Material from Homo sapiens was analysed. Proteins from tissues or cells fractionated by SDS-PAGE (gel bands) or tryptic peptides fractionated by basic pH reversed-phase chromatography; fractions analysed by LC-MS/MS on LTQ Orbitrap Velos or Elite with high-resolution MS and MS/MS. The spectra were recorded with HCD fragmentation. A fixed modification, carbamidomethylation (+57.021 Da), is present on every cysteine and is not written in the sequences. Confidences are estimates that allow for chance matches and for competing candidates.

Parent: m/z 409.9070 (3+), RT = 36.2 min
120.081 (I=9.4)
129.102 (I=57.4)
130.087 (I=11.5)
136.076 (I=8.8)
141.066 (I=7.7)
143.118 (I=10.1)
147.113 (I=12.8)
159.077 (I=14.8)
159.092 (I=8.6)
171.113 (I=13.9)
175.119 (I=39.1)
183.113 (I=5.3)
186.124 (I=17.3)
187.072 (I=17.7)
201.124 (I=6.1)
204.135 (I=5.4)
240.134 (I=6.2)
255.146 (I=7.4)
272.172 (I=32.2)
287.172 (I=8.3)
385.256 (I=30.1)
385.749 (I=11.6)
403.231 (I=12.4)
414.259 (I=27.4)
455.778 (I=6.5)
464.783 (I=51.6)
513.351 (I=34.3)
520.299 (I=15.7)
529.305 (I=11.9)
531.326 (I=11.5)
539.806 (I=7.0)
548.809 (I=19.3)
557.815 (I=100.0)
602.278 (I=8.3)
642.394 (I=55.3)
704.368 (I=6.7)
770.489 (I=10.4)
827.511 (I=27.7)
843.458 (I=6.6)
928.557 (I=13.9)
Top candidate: LGETGKEKLPR
P(correct): 99%
Modified residues: none
Calculated mass: 1226.6983 Da
Precursor mass error: +0.7 ppm
Source protein: Small ribosomal subunit protein uS17 (RPS11, P62280)
Measured neutral mass: 1226.699 Da
Peak assignments:
141.066,internal TG-H2O
143.118,a2
159.077,internal TG
171.113,b2
175.119,y1
186.124,internal GK
187.072,internal GE
255.146,y2-NH3
272.172,y2
287.172,internal TGK
385.256,y3
385.749,y6²⁺
414.259,y7²⁺
455.778,y8-H2O²⁺
464.783,y8²⁺
513.351,y4
520.299,y9-H2O²⁺
529.305,y9²⁺
548.809,y10-H2O²⁺
557.815,y10²⁺
642.394,y5
770.489,y6
827.511,y7
843.458,b8
928.557,y8